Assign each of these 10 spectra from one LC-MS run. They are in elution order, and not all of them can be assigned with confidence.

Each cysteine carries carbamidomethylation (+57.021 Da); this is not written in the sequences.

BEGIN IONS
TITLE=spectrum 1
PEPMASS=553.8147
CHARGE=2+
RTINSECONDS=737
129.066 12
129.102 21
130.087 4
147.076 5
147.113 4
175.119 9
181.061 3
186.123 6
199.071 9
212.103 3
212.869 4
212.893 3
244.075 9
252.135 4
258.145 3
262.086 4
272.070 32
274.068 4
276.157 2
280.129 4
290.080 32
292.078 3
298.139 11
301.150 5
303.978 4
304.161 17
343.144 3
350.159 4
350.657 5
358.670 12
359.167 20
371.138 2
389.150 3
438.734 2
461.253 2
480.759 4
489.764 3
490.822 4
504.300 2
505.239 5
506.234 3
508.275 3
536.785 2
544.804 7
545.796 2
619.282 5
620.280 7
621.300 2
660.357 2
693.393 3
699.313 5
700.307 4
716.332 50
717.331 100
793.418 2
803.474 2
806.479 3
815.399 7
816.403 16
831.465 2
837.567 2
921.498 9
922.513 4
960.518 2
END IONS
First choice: GKDIGKPIEK with a sodium ion in place of a proton (+21.982 Da) (unlocalised)
How sure: 40%
Neutral mass: 1105.615 Da
Annotation:
y1+	147.113
y2+	298.139
y4+	508.275
y6+	693.393
y7+	806.479
y8+	921.498
y8++	461.253
b2+	186.123
b3+	301.150
b9+	960.518
b9++	480.759
y1-H2O+	129.102
y1-NH3+	130.087
y2-H2O+	280.129
parent-H2O++	544.804

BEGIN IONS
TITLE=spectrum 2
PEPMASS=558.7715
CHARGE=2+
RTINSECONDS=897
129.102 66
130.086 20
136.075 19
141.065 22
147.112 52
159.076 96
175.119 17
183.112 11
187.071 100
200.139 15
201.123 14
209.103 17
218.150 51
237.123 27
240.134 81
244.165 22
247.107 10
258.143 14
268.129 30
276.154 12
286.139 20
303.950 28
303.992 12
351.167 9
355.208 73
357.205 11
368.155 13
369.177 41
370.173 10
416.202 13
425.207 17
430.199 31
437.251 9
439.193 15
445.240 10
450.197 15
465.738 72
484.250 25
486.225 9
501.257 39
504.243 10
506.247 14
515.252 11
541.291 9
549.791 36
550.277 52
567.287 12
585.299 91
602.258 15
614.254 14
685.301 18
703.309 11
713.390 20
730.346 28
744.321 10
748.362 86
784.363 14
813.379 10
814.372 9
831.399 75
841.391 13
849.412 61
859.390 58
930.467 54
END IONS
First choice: DAVT(-h2o)YTEHAK
How sure: 90%
Elemental formula: C49H73N13O17 | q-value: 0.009 | Neutral mass: 1115.528 Da
Annotation:
y1+	147.112
y2+	218.150
y3+	355.208
y4+	484.250
y5+	585.299
y6+	748.362
y7+	831.399
y7++	416.202
y8+	930.467
y8++	465.738
y9++	501.257
b2+	187.071
b3+	286.139
b4+	369.177
b8++	450.197
y1-H2O+	129.102
y1-NH3+	130.086
y2-H2O+	200.139
y2-NH3+	201.123
y5-H2O+	567.287
y6-H2O+	730.346
y7-NH3+	814.372
b3-H2O+	268.129
b4-H2O+	351.167
b7-H2O+	744.321
a2+	159.076
a3+	258.143
int. VT(-h2o)	183.112
int. HA	209.103
int. T(-h2o)Y	247.107
int. TEH	368.155
int. TEHA	439.193
imm. Y	136.075

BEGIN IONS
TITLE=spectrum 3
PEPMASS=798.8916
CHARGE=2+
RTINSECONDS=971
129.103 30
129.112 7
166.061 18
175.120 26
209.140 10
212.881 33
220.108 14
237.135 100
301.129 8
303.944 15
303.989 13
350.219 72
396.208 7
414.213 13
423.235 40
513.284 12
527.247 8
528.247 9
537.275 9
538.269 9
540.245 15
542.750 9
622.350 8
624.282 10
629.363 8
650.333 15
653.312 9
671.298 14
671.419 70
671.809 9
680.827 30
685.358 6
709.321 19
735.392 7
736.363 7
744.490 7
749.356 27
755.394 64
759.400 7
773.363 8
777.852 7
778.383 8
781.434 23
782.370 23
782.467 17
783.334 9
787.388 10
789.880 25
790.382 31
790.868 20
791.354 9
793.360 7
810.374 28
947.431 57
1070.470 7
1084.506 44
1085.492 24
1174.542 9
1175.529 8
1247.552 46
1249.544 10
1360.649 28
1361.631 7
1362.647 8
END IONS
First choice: VHIYHHTGNN(deam)TFR
How sure: 90%
Close rivals: VHIYHHTGN(deam)NTFR (prob. 5%)
Elemental formula: C71H101N23O20 | Neutral mass: 1595.769 Da
Annotation (best match):
y1+	175.120
y3+	423.235
y4+	538.269
y6+	709.321
y7+	810.374
y8+	947.431
y9+	1084.506
y9++	542.750
y10+	1247.552
y10++	624.282
y11+	1360.649
y11++	680.827
y12++	749.356
b2+	237.135
b3+	350.219
b4+	513.284
b5+	650.333
b6+	787.388
b10+	1174.542
y7-NH3+	793.360
y11-H2O++	671.809
a2+	209.140
a5+	622.350
parent-H2O++	789.880
parent-NH3++	790.382
int. YH	301.129
int. HIY	414.213
imm. R	129.112

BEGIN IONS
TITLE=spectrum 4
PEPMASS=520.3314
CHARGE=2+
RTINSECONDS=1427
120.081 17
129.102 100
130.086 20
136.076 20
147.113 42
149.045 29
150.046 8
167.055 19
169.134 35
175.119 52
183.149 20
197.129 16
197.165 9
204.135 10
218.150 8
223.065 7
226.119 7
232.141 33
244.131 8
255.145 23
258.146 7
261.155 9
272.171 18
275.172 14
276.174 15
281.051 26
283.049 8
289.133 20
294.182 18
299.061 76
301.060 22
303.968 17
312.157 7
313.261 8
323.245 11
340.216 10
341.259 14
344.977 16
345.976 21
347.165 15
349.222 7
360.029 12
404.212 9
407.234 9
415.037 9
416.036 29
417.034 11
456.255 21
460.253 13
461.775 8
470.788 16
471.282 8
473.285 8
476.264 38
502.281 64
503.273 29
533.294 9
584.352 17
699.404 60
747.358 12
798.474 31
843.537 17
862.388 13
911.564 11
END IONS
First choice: PVDKIVLQK
How sure: 50%
Neutral mass: 1038.648 Da
Annotation:
y1+	147.113
y2+	275.172
y7+	843.537
b2+	197.129
b3+	312.157
y1-H2O+	129.102
y1-NH3+	130.086
y2-NH3+	258.146
a2+	169.134

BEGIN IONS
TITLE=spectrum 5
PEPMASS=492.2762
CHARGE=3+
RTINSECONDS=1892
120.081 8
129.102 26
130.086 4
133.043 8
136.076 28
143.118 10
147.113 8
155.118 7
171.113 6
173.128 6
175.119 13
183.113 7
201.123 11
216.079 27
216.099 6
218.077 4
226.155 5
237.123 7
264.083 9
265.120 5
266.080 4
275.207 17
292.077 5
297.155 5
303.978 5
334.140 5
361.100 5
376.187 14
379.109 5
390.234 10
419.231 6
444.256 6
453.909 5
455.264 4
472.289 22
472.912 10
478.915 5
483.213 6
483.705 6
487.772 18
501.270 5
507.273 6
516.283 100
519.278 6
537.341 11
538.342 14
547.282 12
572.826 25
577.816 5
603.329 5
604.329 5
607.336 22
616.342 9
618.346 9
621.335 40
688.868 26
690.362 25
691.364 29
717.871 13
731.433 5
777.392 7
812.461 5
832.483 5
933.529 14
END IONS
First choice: AGVNTVTTLVEN(deam)KK
How sure: 90%
Elemental formula: C63H111N17O23 | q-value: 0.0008 | Neutral mass: 1473.807 Da
Annotation:
y1+	147.113
y2+	275.207
y3+	390.234
y4+	519.278
y5+	618.346
y6+	731.433
y7+	832.483
y8+	933.529
y1-H2O+	129.102
y1-NH3+	130.086
y4-H2O+	501.270

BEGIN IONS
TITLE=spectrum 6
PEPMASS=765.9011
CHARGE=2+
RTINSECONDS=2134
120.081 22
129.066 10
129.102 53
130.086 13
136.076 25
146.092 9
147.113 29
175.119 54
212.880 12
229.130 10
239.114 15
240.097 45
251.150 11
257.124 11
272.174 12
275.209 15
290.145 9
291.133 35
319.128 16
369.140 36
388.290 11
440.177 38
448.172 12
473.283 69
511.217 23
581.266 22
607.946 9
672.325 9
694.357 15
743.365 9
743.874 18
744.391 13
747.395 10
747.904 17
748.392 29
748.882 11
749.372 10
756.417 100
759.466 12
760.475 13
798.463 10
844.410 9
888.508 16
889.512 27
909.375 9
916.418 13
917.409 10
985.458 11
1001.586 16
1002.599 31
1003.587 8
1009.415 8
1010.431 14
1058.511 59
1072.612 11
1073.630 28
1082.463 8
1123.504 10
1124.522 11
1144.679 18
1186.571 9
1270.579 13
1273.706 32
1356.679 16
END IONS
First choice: GLTGTREEVDQVAR
How sure: 60%
Neutral mass: 1529.788 Da
Annotation:
y1+	175.119
y4+	473.283
b8+	844.410
b10+	1058.511
b11+	1186.571
b13+	1356.679
y2-NH3+	229.130
y12-NH3++	672.325

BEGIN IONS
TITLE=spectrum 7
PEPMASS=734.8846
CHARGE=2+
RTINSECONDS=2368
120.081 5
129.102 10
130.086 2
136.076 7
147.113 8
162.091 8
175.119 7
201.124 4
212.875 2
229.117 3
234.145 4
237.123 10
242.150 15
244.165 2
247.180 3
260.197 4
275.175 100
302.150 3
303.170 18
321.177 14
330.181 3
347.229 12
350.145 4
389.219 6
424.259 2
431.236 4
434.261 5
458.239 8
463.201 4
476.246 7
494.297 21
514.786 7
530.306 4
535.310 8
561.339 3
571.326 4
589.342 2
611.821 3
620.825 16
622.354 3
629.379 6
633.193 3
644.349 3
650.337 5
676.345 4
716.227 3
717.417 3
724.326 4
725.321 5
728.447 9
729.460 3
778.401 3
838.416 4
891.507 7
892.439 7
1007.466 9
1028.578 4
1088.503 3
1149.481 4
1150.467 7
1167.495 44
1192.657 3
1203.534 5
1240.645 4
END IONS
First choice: VEPDHYVVVGAQR
How sure: 99%
Elemental formula: C65H101N19O20 | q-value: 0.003 | Neutral mass: 1467.755 Da | Cleavage: one end was not made by the enzyme
Annotation:
y1+	175.119
y4+	431.236
y5+	530.306
y6+	629.379
y7+	728.447
y8+	891.507
y9++	514.786
y11+	1240.645
y11++	620.825
b2+	229.117
y11-H2O++	611.821
y12-H2O++	676.345
a2+	201.124
imm. Y	136.076

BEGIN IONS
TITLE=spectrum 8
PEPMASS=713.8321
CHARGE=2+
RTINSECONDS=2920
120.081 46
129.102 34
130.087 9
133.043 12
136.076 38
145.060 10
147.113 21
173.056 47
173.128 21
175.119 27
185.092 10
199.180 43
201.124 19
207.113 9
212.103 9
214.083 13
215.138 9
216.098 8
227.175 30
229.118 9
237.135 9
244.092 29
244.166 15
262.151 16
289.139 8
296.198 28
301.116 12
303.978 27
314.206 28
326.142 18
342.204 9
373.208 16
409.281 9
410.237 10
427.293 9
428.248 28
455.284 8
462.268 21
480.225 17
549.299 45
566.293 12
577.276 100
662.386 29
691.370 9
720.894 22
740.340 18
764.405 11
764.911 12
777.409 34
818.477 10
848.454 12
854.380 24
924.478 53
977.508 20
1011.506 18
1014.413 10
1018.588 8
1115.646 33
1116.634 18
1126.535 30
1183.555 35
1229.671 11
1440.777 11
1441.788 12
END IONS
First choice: DGAGN(deam)SFDLSSLSR
How sure: 99%
Elemental formula: C58H91N17O25 | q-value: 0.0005 | Neutral mass: 1425.650 Da
Annotation:
y1+	175.119
y2+	262.151
y4+	462.268
y5+	549.299
y6+	662.386
y7+	777.409
y8+	924.478
y9+	1011.506
y10+	1126.535
y11+	1183.555
b2+	173.056
b3+	244.092
b4+	301.116
a2+	145.060
a3+	216.098
imm. F	120.081

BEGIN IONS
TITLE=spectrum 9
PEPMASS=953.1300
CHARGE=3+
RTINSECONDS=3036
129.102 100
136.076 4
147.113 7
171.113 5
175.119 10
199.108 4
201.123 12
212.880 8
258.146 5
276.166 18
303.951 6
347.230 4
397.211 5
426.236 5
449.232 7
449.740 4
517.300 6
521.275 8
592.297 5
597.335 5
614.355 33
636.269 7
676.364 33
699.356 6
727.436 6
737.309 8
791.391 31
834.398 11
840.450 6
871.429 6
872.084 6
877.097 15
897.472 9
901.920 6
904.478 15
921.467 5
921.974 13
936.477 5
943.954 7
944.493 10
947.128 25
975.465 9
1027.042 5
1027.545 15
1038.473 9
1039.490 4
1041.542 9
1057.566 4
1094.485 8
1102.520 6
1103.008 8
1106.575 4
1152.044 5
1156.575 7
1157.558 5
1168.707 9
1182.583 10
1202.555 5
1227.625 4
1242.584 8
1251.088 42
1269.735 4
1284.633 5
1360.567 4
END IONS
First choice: EVKPTVQCICMNLQDHLN(deam)GLTETR
How sure: 99%
Elemental formula: C118H197N35O41S3 | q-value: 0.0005 | Neutral mass: 2856.368 Da
Annotation:
y1+	175.119
y2+	276.166
y6+	676.364
y7+	791.391
y8+	904.478
y9+	1041.542
y9++	521.275
y10+	1156.575
y11+	1284.633
y12++	699.356
y15++	901.920
y17++	1038.473
y19++	1152.044
y20++	1202.555
y21++	1251.088
y21+++	834.398
y22+++	877.097
y21-NH3++	1242.584
a2+	201.123
parent-H2O+++	947.128
int. PTVQ	426.236

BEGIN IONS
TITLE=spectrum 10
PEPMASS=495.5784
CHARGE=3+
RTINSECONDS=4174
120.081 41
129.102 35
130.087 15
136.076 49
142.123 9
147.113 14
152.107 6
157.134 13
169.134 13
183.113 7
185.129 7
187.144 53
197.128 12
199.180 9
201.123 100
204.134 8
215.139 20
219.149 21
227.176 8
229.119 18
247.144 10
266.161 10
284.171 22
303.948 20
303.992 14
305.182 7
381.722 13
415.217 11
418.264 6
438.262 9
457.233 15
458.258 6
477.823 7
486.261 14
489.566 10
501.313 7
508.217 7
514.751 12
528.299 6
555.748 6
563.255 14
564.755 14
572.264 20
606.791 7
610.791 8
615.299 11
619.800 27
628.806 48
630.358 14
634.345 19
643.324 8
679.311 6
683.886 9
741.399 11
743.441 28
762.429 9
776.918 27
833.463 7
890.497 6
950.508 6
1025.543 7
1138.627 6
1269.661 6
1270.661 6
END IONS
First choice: DLLDDLKSELTGK with a calcium ion in place of two protons (+37.947 Da); the site is not settled
How sure: 90%
Neutral mass: 1483.713 Da
Annotation:
y1+	147.113
y2+	204.134
y3+	305.182
y4+	418.264
y6+	634.345
y7+	762.429
y7++	381.722
y8++	438.262
y9++	514.751
y10++	572.264
y11++	628.806
b2+	229.119
b4+	457.233
y1-H2O+	129.102
y1-NH3+	130.087
y10-H2O++	563.255
y11-H2O++	619.800
a2+	201.123
parent-H2O+++	489.566
int. LKSE	458.258

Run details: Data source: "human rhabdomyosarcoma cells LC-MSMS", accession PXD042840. Material from Homo sapiens was analysed. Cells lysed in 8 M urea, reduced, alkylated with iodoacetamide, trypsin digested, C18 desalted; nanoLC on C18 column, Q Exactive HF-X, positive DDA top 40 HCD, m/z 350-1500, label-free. Sample conditions: strain: RD cell line; EV-A71 strain H; material: cells; medium: DMEM with 2% FBS; treatment: EV-A71 infection + vehicle (PBS); dose: MOI 0.01; time: 24 h. Digest: trypsin. Note that fragmentation was by HCD.